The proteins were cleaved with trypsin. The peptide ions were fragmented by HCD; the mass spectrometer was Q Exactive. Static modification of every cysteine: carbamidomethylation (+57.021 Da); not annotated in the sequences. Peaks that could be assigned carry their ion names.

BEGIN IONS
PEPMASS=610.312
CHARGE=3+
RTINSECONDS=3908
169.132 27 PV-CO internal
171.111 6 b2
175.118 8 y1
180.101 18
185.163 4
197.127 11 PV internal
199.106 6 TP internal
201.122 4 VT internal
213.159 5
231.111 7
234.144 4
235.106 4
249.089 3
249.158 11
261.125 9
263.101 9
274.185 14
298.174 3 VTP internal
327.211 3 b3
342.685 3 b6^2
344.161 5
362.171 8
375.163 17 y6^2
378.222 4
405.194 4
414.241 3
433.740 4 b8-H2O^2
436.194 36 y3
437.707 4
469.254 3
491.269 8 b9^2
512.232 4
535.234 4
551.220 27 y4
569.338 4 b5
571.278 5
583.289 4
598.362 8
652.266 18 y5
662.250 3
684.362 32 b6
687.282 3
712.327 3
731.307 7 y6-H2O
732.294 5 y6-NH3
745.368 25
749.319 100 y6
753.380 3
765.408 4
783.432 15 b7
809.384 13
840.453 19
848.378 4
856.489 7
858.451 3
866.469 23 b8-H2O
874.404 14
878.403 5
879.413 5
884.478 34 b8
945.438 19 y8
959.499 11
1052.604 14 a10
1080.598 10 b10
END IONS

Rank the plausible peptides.
IGRIEDVTPVPTDCTR, 99%

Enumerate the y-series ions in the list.
y1, y3, y4, y5, y6 and y8.

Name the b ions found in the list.
b2, b3, b5, b6, b7, b8, b9 and b10.